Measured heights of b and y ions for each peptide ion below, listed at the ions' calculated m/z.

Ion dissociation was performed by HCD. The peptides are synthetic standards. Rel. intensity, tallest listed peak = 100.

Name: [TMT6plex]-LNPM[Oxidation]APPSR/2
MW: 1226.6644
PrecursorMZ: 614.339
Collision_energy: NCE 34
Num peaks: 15
175.12 49 y1
262.15 1 y2
343.25 90 b1
359.20 5 y3
386.19 6 y7^2
443.22 2 y8^2
456.26 49 y4
457.30 100 b2
527.29 17 y5
674.33 1 y6
701.39 11 b4
771.38 29 y7
772.42 45 b5
885.42 19 y8
1053.56 5 b8

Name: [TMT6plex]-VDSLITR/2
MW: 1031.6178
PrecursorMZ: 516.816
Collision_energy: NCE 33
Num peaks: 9
175.12 100 y1
329.24 25 b1
444.27 100 b2
531.30 25 b3
589.37 100 y5
644.38 100 b4
704.39 25 y6
757.47 75 b5
858.51 25 b6

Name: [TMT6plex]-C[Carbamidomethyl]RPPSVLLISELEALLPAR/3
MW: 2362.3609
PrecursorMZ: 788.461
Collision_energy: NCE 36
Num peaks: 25
175.12 36 y1
343.21 28 y3
456.29 13 y4
463.76 16 b6^2
506.30 17 y9^2
520.30 55 b7^2
546.30 12 b2
569.38 20 y5
576.84 91 b8^2
633.38 40 b9^2
640.41 56 y6
676.90 29 b10^2
741.42 64 b11^2
769.46 79 y7
797.96 26 b12^2
862.48 62 b13^2
882.54 42 y8
898.00 40 b14^2
954.54 24 b15^2
1011.58 42 y9
1039.59 14 b7
1098.62 100 y10
1152.68 18 b8
1211.70 44 y11
1324.78 20 y12

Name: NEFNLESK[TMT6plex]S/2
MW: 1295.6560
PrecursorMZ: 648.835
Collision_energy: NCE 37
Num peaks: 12
106.05 2 y1
244.09 51 b2
391.16 31 b3
463.31 25 y2
505.20 5 b4
550.34 92 y3
596.31 5 b8^2
618.29 5 b5
679.38 100 y4
792.47 52 y5
906.51 52 y6
1053.58 25 y7

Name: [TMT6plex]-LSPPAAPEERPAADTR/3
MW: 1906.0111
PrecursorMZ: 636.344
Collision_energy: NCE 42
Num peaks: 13
175.12 13 y1
276.17 100 y2
343.25 16 b1
393.71 1 y7^2
430.29 21 b2
458.24 2 y8^2
527.34 1 b3
630.32 6 y6
695.43 5 b5
739.37 2 y14^2
766.47 4 b6
782.89 1 y15^2
816.43 4 b14^2

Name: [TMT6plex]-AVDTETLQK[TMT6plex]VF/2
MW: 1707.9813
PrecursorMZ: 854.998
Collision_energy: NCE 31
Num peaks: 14
301.21 29 b1
400.28 29 b2
515.30 86 b3
622.41 29 y3
722.92 100 b9^2
745.39 29 b5
750.47 29 y4
772.46 86 b10^2
959.52 14 b7
964.60 14 y6
1087.58 14 b8
1194.69 43 y8
1309.72 29 y9
1408.79 14 y10

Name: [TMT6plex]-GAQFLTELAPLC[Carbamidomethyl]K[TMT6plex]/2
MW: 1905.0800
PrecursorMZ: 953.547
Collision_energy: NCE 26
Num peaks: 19
287.19 3 b1
358.23 8 b2
376.28 12 y1
486.29 14 b3
536.31 11 y2
633.36 16 b4
649.39 2 y3
746.44 100 b5
817.48 31 y5
847.49 11 b6
930.56 20 y6
976.53 24 b7
1059.61 11 y7
1089.61 30 b8
1160.65 74 y8
1273.74 10 y9
1370.79 4 b11
1420.81 8 y10
1548.87 5 y11

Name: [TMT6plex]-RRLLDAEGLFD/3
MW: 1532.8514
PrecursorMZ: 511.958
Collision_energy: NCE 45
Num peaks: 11
134.04 26 y1
271.69 6 b2^2
281.11 18 y2
328.23 2 b3^2
384.77 13 b4^2
386.27 5 b1
442.29 100 b5^2
477.81 10 b6^2
542.33 44 b7^2
570.84 59 b8^2
627.38 3 b9^2

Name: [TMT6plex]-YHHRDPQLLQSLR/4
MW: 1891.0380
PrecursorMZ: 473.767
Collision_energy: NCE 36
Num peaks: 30
175.12 33 y1
252.15 2 y4^2
265.65 1 b2^2
288.20 6 y2
313.50 14 b5^3
334.18 1 b3^2
345.85 5 b6^3
365.23 6 y6^2
375.24 25 y3
388.54 22 b7^3
393.23 10 b1
412.23 5 b4^2
426.23 2 b8^3
469.74 40 b5^2
503.29 65 y4
518.27 11 b6^2
530.29 11 b2
573.32 2 b12^3
582.30 100 b7^2
613.35 2 y10^2
616.38 27 y5
638.84 22 b8^2
667.35 2 b3
681.88 3 y11^2
695.38 4 b9^2
729.46 9 y6
857.52 1 y7
938.48 2 b5
954.57 2 y8
1163.59 1 b7

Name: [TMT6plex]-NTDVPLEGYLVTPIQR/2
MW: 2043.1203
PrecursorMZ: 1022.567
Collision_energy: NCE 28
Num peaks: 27
175.12 11 y1
303.18 2 y2
344.21 12 b1
445.26 8 b2
513.31 21 y4
560.29 100 b3
614.36 16 y5
659.36 79 b4
693.39 1 y12^2
713.43 6 y6
756.41 3 b5
826.51 5 y7
869.49 6 b6
989.58 3 y8
998.54 19 b7
1046.60 22 y9
1055.56 3 b8
1175.64 4 y10
1218.62 6 b9
1288.73 2 y11
1331.70 5 b10
1385.78 59 y12
1430.77 7 b11
1484.85 29 y13
1531.82 7 b12
1599.87 3 y14
1700.92 3 y15

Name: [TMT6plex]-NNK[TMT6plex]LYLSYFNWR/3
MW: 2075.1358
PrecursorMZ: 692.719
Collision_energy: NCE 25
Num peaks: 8
464.80 100 b4^2
546.33 100 b5^2
602.88 100 b6^2
646.39 50 b7^2
858.48 100 b10^2
872.40 50 y6
985.49 50 y7
1148.55 50 y8